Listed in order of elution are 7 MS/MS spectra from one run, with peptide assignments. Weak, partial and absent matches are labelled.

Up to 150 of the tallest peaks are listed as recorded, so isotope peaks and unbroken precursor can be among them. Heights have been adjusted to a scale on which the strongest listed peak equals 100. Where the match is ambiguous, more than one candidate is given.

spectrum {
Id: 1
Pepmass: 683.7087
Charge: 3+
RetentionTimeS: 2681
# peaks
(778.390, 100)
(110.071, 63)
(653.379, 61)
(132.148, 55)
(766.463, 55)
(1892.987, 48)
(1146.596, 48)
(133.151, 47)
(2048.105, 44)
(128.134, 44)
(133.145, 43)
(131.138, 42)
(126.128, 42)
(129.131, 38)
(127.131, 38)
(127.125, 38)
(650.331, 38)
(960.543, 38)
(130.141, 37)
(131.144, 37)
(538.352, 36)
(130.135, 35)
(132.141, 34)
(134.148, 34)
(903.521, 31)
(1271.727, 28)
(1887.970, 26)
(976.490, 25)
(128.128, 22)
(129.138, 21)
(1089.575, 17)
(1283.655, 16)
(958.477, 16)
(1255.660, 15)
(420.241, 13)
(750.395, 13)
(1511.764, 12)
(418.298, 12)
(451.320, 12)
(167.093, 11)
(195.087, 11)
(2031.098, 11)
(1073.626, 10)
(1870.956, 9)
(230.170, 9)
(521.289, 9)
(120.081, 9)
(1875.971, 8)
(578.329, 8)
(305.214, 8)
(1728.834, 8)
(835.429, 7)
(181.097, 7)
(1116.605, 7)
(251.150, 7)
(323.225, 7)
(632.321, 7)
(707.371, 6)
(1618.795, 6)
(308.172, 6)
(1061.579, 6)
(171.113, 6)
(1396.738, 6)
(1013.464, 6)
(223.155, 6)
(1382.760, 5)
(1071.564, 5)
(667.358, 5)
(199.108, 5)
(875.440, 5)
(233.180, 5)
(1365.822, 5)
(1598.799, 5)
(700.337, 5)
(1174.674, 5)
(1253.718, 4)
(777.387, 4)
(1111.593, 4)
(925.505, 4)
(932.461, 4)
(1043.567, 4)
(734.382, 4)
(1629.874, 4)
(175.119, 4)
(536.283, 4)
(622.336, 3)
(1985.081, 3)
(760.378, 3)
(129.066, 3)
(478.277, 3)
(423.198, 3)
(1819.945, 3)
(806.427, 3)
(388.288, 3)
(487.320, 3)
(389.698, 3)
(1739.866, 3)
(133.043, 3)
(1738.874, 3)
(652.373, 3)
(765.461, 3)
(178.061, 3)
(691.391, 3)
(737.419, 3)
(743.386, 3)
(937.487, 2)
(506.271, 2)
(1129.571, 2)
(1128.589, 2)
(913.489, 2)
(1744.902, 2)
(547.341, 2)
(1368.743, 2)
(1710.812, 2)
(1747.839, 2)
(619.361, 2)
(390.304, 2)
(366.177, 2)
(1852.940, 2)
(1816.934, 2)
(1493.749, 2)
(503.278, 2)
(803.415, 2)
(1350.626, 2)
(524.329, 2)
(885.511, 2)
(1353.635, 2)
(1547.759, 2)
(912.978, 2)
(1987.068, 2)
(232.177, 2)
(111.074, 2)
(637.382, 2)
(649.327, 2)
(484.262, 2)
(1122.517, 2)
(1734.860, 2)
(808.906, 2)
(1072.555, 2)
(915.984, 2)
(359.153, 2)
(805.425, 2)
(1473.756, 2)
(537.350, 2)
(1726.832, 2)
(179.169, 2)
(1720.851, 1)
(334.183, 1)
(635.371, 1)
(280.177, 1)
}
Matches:
1. (+304.21)-DTEQPTLGHLDSK(+304.21) [99%]
Modified residues: a TMTpro tag on the N-terminus and a TMTpro tag on K13 | Molecular formula: C76[13C]14H147N19[15N]4O30 | Share of listed intensity explained: 78% | Stretches of unproven order: none
Marked peaks: 451.320 (y1); 538.352 (y2); 653.379 (y3); 766.463 (y4); 903.521 (y5); 960.543 (y6); 1073.626 (y7); 1174.674 (y8); 1271.727 (y9); 1629.874 (y12); 420.241 (b1); 521.289 (b2); 650.331 (b3); 778.390 (b4); 875.440 (b5); 976.490 (b6); 1089.575 (b7); 1146.596 (b8); 1283.655 (b9); 1396.738 (b10); 1511.764 (b11); 1598.799 (b12); 635.371 (y3-H2O); 885.511 (y5-H2O); 1253.718 (y9-H2O); 1382.760 (y10-NH3); 691.391 (y10-H2O^2+); 503.278 (b2-H2O); 632.321 (b3-H2O); 760.378 (b4-H2O); 958.477 (b6-H2O); 1071.564 (b7-H2O); 1072.555 (b7-NH3); 1128.589 (b8-H2O); 1129.571 (b8-NH3); 1493.749 (b11-H2O); 622.336 (a3); 750.395 (a4); 1061.579 (a7); 1255.660 (a9); 1368.743 (a10); 167.093 (internal GH-CO); 171.113 (internal LG); 181.097 (internal PT-H2O); 195.087 (internal GH); 199.108 (internal PT); 223.155 (internal HL-CO); 251.150 (internal HL); 308.172 (internal LGH); 359.153 (internal TEQ); 366.177 (internal HLD); 423.198 (internal GHLD); 506.271 (internal PTLGH); 110.071 (imm. H); 305.214 (tag ion); 126.128 (tag reporter); 127.125 (tag reporter); 127.131 (tag reporter); 128.128 (tag reporter); 128.134 (tag reporter); 129.131 (tag reporter); 129.138 (tag reporter); 130.135 (tag reporter); 130.141 (tag reporter); 131.138 (tag reporter); 131.144 (tag reporter); 132.141 (tag reporter); 132.148 (tag reporter); 133.145 (tag reporter); 133.151 (tag reporter); 134.148 (tag reporter); 111.074 (imm. H iso1)

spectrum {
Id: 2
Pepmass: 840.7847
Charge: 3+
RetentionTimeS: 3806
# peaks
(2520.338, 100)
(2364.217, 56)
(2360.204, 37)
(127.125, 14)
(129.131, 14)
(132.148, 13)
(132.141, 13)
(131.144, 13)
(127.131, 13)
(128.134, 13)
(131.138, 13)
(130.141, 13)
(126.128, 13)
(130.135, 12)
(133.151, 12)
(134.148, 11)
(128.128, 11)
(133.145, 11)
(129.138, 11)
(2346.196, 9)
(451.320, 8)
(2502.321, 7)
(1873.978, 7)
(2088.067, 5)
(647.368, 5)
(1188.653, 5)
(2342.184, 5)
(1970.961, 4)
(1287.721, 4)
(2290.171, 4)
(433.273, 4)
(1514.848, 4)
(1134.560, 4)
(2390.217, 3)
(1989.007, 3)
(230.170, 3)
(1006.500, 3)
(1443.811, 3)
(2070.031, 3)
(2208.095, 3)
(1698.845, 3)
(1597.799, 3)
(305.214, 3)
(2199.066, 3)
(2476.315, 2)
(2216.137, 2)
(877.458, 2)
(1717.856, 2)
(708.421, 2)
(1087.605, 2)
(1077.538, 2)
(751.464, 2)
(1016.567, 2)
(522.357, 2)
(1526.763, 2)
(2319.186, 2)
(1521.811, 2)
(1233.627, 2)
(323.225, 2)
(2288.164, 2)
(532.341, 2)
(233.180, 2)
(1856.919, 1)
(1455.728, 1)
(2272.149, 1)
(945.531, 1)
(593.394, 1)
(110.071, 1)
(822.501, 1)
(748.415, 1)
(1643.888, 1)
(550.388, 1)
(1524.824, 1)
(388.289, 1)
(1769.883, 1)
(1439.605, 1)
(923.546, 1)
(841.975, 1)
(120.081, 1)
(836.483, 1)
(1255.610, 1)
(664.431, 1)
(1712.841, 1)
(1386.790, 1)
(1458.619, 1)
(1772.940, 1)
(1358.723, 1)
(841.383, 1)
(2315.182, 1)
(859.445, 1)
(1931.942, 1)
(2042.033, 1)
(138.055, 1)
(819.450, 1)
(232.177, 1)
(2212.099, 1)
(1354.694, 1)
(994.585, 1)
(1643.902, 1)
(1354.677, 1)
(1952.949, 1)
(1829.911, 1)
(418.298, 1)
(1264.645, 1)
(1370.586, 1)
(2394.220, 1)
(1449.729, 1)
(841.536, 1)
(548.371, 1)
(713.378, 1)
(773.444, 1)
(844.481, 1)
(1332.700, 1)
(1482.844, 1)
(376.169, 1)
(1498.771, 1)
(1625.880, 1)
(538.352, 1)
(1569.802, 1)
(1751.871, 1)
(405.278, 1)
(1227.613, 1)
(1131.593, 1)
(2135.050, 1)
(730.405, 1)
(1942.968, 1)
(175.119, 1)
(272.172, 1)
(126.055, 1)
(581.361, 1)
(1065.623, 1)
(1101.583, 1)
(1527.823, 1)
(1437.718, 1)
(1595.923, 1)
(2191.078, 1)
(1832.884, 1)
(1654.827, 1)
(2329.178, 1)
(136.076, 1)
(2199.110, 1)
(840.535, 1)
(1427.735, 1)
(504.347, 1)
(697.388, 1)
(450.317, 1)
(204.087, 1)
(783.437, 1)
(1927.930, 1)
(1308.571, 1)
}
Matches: unknown

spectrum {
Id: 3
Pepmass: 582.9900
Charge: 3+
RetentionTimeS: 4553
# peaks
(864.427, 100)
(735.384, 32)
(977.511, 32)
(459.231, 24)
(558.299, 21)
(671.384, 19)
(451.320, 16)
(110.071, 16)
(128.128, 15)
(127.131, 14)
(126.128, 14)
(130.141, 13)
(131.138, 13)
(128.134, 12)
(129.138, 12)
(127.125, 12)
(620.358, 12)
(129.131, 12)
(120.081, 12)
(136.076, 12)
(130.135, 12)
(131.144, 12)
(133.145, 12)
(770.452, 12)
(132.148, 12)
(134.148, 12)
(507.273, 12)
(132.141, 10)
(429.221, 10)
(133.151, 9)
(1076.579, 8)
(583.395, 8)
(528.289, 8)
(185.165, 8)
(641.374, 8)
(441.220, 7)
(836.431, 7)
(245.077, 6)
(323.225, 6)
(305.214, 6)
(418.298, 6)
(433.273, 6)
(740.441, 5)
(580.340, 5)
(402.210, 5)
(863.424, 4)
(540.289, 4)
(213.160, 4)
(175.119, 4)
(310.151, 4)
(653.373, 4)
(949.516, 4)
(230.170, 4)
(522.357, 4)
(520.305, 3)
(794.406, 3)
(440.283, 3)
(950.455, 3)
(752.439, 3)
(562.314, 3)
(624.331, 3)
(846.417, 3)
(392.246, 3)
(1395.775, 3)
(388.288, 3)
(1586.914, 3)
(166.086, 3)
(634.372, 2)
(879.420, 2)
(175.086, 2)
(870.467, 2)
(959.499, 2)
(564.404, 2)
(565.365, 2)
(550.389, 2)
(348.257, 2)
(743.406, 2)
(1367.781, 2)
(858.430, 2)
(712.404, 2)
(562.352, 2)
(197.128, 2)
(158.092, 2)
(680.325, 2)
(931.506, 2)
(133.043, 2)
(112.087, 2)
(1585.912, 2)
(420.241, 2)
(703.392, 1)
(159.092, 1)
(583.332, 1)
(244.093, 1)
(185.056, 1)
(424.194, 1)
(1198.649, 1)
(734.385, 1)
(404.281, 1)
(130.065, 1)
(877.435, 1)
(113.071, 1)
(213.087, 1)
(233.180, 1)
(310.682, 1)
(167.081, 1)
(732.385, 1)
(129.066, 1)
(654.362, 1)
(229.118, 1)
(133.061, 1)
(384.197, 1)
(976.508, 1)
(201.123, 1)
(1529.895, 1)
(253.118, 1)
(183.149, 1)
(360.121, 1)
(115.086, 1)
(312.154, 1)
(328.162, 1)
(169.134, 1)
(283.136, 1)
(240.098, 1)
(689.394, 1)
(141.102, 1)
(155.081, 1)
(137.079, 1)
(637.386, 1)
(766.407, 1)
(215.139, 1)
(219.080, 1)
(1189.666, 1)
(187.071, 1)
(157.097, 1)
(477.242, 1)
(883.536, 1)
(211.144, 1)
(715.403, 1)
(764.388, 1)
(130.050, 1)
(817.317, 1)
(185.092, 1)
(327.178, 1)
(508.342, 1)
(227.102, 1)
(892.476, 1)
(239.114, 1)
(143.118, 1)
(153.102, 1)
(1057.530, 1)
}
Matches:
1. (+304.21)-SDIDEIVLVGGST(-18.01)R [50%]
2. (+304.21)-SDIDEIVLVGGS(-18.01)TR [35%]
Marked peaks for the first candidate: 175.119 (y1); 402.210 (y4); 459.231 (y5); 558.299 (y6); 671.384 (y7); 770.452 (y8); 883.536 (y9); 392.246 (b1); 507.273 (b2); 620.358 (b3); 735.384 (b4); 864.427 (b5); 977.511 (b6); 1076.579 (b7); 1189.666 (b8); 158.092 (y1-NH3); 327.178 (y3-H2O); 328.162 (y3-NH3); 384.197 (y4-H2O); 441.220 (y5-H2O); 540.289 (y6-H2O); 653.373 (y7-H2O); 654.362 (y7-NH3); 752.439 (y8-H2O); 846.417 (b5-H2O); 959.499 (b6-H2O); 836.431 (a5); 949.516 (a6); 157.097 (internal VG); 185.165 (internal IV-CO); 201.123 (internal DI-CO); 213.160 (internal IV); 229.118 (internal DI); 245.077 (internal DE); 112.087 (imm. R-NH3); 305.214 (tag ion); 126.128 (tag reporter); 127.125 (tag reporter); 127.131 (tag reporter); 128.128 (tag reporter); 128.134 (tag reporter); 129.131 (tag reporter); 129.138 (tag reporter); 130.135 (tag reporter); 130.141 (tag reporter); 131.138 (tag reporter); 131.144 (tag reporter); 132.141 (tag reporter); 132.148 (tag reporter); 133.145 (tag reporter); 133.151 (tag reporter); 134.148 (tag reporter)

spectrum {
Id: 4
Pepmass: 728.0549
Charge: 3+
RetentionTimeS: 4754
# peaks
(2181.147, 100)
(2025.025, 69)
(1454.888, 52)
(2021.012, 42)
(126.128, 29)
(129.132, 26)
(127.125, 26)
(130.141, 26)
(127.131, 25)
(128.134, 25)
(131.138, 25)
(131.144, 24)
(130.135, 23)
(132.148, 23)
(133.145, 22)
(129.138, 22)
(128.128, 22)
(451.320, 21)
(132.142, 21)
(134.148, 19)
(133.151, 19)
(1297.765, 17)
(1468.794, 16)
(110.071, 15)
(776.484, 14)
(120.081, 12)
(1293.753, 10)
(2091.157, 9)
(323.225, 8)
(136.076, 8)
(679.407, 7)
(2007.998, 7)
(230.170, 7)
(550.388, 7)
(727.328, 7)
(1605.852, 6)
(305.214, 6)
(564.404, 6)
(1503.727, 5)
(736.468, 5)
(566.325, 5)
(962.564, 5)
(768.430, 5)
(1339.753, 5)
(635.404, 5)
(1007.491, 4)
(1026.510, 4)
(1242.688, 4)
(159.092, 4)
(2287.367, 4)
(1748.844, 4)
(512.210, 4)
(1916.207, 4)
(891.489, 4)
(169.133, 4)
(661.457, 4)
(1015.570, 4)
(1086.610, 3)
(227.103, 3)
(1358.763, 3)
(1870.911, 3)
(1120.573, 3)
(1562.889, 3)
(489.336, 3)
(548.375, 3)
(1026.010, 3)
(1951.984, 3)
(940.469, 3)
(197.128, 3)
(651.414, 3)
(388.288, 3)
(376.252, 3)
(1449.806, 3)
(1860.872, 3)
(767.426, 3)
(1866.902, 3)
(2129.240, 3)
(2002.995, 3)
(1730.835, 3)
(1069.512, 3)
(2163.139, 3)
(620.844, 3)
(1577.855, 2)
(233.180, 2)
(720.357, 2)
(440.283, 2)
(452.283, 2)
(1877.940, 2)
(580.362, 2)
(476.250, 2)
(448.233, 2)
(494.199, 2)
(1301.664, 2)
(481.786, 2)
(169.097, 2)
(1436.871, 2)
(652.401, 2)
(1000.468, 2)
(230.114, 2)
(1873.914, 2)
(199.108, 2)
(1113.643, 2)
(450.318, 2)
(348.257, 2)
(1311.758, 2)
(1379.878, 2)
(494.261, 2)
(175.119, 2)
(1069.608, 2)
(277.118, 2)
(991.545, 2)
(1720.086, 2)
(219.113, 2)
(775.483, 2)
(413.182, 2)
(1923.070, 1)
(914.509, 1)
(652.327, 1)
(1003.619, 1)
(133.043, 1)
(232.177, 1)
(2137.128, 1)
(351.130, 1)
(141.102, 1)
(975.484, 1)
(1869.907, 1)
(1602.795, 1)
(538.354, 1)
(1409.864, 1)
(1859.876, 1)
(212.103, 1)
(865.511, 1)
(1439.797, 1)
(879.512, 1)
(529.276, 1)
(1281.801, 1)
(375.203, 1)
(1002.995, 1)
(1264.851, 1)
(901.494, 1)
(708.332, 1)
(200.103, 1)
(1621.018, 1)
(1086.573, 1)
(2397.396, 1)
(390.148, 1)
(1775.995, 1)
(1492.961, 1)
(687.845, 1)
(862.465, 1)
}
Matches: no confident match

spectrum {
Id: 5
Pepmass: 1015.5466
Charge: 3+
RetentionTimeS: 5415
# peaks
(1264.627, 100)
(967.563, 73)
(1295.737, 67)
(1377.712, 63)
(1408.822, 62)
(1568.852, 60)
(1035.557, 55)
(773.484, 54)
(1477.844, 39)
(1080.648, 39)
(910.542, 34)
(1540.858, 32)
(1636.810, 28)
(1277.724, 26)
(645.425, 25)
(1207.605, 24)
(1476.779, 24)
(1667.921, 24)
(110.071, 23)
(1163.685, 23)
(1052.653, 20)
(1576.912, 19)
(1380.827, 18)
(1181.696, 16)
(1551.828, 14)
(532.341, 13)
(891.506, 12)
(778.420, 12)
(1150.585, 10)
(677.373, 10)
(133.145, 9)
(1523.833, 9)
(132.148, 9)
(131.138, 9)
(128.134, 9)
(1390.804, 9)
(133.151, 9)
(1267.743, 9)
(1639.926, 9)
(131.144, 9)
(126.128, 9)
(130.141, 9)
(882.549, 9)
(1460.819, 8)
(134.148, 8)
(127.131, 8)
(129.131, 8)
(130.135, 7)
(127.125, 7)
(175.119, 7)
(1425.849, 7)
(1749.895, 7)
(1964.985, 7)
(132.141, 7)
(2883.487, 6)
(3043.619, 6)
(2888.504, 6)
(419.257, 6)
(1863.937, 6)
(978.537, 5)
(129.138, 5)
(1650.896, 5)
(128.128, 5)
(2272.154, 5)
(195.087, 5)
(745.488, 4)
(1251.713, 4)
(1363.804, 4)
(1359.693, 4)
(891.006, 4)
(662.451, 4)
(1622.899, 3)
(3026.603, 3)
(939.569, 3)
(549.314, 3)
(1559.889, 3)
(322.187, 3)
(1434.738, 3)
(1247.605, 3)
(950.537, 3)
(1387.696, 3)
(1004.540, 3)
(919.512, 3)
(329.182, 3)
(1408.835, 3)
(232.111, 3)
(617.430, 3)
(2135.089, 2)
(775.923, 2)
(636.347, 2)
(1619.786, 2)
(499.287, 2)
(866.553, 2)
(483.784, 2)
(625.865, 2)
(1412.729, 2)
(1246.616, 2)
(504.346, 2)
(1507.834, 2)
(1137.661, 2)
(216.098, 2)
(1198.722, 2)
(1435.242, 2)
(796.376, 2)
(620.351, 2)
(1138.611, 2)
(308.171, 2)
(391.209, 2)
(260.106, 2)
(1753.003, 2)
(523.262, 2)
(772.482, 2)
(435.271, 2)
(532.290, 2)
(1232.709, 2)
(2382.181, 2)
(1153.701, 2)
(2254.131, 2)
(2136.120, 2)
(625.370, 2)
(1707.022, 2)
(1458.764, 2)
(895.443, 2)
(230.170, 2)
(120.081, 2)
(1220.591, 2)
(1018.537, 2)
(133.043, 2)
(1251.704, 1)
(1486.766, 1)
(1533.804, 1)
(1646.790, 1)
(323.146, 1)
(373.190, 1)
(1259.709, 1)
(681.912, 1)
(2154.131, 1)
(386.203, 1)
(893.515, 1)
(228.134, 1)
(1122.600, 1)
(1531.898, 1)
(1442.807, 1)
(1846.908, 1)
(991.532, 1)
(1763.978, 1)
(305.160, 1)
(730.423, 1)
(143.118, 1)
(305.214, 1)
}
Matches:
1. (+304.21)-NLLQHGITNLC(+57.02)VIGGDGSLTGANIFR [99%]
Modified residues: a TMTpro tag on the N-terminus and carbamidomethylation on C11 | Molecular formula: C126[13C]7H219N37[15N]2O40S | Share of listed intensity explained: 87% | Stretches of unproven order: none
Marked peaks: 175.119 (y1); 322.187 (y2); 435.271 (y3); 549.314 (y4); 620.351 (y5); 677.373 (y6); 778.420 (y7); 891.506 (y8); 978.537 (y9); 1035.557 (y10); 1150.585 (y11); 1207.605 (y12); 1264.627 (y13); 1377.712 (y14); 1476.779 (y15); 1636.810 (y16); 1749.895 (y17); 1863.937 (y18); 1964.985 (y19); 2135.089 (y21); 2272.154 (y22); 419.257 (b1); 532.341 (b2); 645.425 (b3); 773.484 (b4); 910.542 (b5); 967.563 (b6); 1080.648 (b7); 1181.696 (b8); 1295.737 (b9); 1408.822 (b10); 1568.852 (b11); 1667.921 (b12); 891.006 (b13^2+); 919.512 (b14^2+); 2154.131 (b18); 305.160 (y2-NH3); 532.290 (y4-NH3); 1018.537 (y10-NH3); 1246.616 (y13-H2O); 1247.605 (y13-NH3); 1359.693 (y14-H2O); 1458.764 (y15-H2O); 1619.786 (y16-NH3); 1846.908 (y18-NH3); 2254.131 (y22-H2O); 2382.181 (y23-H2O); 893.515 (b5-NH3); 950.537 (b6-NH3); 1163.685 (b8-H2O); 1277.724 (b9-H2O); 1390.804 (b10-H2O); 1551.828 (b11-NH3); 775.923 (b11-H2O^2+); 1650.896 (b12-NH3); 1763.978 (b13-NH3); 2136.120 (b18-H2O); 504.346 (a2); 617.430 (a3); 745.488 (a4); 882.549 (a5); 939.569 (a6); 1052.653 (a7); 1153.701 (a8); 1267.743 (a9); 1380.827 (a10); 1540.858 (a11); 1639.926 (a12); 195.087 (internal HG); 216.098 (internal TN); 228.134 (internal NL); 232.111 (internal C(+57.02)V-CO); 260.106 (internal C(+57.02)V); 308.171 (internal HGI); 323.146 (internal QHG); 329.182 (internal ITN); 373.190 (internal LC(+57.02)V); 386.203 (internal GITN); 110.071 (imm. H); 120.081 (imm. F); 133.043 (imm. C(cam)); 305.214 (tag ion); 126.128 (tag reporter); 127.125 (tag reporter); 127.131 (tag reporter); 128.128 (tag reporter); 128.134 (tag reporter); 129.131 (tag reporter); 129.138 (tag reporter); 130.135 (tag reporter); 130.141 (tag reporter); 131.138 (tag reporter); 131.144 (tag reporter); 132.141 (tag reporter); 132.148 (tag reporter); 133.145 (tag reporter); 133.151 (tag reporter); 134.148 (tag reporter)

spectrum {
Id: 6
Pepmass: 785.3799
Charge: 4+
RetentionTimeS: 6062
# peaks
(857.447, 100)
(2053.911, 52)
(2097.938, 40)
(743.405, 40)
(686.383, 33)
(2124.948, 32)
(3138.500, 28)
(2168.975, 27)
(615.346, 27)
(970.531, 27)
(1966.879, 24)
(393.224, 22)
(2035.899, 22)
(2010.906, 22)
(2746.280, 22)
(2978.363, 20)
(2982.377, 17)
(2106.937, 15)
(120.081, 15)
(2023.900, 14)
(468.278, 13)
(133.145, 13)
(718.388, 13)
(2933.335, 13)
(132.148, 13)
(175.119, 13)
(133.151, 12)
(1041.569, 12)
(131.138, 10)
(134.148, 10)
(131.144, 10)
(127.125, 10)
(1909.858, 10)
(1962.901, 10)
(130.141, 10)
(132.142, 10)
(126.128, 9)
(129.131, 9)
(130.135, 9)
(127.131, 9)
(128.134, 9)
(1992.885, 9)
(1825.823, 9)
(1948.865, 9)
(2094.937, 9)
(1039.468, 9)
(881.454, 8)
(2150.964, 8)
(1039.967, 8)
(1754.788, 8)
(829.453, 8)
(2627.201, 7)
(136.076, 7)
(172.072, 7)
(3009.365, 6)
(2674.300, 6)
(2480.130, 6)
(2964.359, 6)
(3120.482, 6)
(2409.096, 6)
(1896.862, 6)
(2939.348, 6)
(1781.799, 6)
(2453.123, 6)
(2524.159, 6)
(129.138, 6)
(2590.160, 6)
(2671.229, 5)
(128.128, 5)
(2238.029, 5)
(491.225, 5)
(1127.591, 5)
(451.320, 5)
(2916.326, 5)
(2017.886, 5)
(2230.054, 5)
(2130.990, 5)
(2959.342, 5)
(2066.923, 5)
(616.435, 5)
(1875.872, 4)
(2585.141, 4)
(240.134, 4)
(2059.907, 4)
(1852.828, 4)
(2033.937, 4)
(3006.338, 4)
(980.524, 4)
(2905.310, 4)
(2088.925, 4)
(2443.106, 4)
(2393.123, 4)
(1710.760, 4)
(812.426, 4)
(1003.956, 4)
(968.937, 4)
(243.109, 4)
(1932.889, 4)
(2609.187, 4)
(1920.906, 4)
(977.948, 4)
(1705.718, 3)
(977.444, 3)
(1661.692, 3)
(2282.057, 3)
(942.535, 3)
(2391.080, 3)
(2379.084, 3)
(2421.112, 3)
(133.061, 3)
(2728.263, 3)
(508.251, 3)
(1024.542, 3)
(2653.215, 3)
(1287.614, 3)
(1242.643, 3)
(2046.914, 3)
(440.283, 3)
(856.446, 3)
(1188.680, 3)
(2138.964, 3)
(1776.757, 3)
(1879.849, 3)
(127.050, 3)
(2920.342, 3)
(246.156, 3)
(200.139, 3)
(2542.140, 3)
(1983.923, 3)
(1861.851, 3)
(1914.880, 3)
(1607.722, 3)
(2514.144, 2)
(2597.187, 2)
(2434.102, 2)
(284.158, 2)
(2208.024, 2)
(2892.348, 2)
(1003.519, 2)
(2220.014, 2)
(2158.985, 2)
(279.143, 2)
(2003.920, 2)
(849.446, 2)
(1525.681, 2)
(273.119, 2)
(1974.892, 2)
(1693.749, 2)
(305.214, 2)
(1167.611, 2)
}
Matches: no confident match

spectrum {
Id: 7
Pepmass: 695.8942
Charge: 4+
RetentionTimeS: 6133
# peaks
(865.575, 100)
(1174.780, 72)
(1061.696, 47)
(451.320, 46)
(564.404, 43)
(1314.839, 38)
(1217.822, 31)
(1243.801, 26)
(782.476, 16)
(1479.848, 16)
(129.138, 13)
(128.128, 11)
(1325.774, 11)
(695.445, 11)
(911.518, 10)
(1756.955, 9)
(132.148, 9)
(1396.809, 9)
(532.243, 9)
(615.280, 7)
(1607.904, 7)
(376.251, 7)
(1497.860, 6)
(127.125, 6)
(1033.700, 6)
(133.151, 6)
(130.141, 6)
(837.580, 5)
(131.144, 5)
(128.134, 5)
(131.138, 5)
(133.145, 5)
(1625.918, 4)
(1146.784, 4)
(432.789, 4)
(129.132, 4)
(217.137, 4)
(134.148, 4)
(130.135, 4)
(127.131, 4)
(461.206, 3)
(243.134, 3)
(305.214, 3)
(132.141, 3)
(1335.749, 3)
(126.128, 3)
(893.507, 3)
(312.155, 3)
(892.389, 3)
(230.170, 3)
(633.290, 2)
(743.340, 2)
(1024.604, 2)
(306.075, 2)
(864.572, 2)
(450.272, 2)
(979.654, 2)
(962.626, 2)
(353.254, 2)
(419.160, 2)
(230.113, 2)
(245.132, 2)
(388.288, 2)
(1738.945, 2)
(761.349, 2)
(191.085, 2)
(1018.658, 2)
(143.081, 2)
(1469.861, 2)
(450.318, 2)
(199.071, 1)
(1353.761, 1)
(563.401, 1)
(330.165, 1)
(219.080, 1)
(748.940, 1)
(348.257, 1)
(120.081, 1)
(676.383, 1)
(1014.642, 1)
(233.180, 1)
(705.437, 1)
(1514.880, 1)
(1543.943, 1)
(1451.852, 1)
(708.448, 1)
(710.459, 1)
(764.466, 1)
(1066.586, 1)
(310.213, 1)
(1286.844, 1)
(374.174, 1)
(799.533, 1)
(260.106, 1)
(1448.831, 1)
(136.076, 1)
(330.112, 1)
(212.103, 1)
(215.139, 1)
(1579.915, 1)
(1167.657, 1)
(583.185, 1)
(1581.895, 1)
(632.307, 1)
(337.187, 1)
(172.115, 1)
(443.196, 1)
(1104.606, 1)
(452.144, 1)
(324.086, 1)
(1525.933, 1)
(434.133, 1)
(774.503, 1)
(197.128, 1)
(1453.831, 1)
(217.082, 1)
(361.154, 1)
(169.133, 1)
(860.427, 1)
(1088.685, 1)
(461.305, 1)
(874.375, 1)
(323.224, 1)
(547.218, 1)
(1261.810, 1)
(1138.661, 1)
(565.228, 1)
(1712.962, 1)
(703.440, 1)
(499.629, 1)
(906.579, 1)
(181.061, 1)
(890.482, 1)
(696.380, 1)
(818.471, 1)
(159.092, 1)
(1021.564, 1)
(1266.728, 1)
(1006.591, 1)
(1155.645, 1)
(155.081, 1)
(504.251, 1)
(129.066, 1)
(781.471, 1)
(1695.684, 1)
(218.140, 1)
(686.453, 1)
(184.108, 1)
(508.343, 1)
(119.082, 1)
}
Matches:
1. (+304.21)-AGK(+304.21)PVIC(+47.98)ATQMLESMIK(+304.21) [90%]
Modified residues: a TMTpro tag on the N-terminus, a TMTpro tag on K3, trioxidation on C7 and a TMTpro tag on K17 | Molecular formula: C102[13C]21H213N23[15N]6O35S3 | Share of listed intensity explained: 75% | Stretches of unproven order: G2-K3, S14-M15
Marked peaks: 451.320 (y1); 564.404 (y2); 782.476 (y4); 911.518 (y5); 1024.604 (y6); 1155.645 (y7); 376.251 (b1); 865.575 (b3); 962.626 (b4); 1061.696 (b5); 1174.780 (b6); 1325.774 (b7); 1396.809 (b8); 1497.860 (b9); 1625.918 (b10); 1756.955 (b11); 764.466 (y4-H2O); 893.507 (y5-H2O); 1006.591 (y6-H2O); 1479.848 (b9-H2O); 1607.904 (b10-H2O); 1738.945 (b11-H2O); 348.257 (a1); 837.580 (a3); 1033.700 (a5); 1146.784 (a6); 1469.861 (a9); 169.133 (internal PV-CO); 191.085 (internal SM-CO); 197.128 (internal PV); 199.071 (internal ES-H2O); 212.103 (internal TQ-H2O); 215.139 (internal LE-CO); 217.082 (internal ES); 217.137 (internal ML-CO); 219.080 (internal SM); 230.113 (internal TQ); 243.134 (internal LE); 245.132 (internal ML); 260.106 (internal QM); 306.075 (internal C(+47.98)AT-H2O); 310.213 (internal PVI); 312.155 (internal LES-H2O); 324.086 (internal C(+47.98)AT); 330.165 (internal LES); 361.154 (internal TQM); 374.174 (internal MLE); 452.144 (internal C(+47.98)ATQ); 461.206 (internal PVIC(+47.98)); 532.243 (internal PVIC(+47.98)A); 633.290 (internal PVIC(+47.98)AT); 686.453 (internal GK(+304.21)PV); 305.214 (tag ion); 126.128 (tag reporter); 127.125 (tag reporter); 127.131 (tag reporter); 128.128 (tag reporter); 128.134 (tag reporter); 129.132 (tag reporter); 129.138 (tag reporter); 130.135 (tag reporter); 130.141 (tag reporter); 131.138 (tag reporter); 131.144 (tag reporter); 132.141 (tag reporter); 132.148 (tag reporter); 133.145 (tag reporter); 133.151 (tag reporter); 134.148 (tag reporter); 218.140 (internal ML-CO iso1)

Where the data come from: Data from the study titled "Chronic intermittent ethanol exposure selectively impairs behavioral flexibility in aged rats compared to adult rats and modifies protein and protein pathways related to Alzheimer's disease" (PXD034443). The sample comes from Rattus norvegicus. Conditions of this sample: material: hippocampus; time: young adult (8 weeks old at start); tmt mix: ethanol gavage and water gavage rats; fraction: 17. The proteins had been digested by trypsin. Acquisition was done on Q Exactive HF.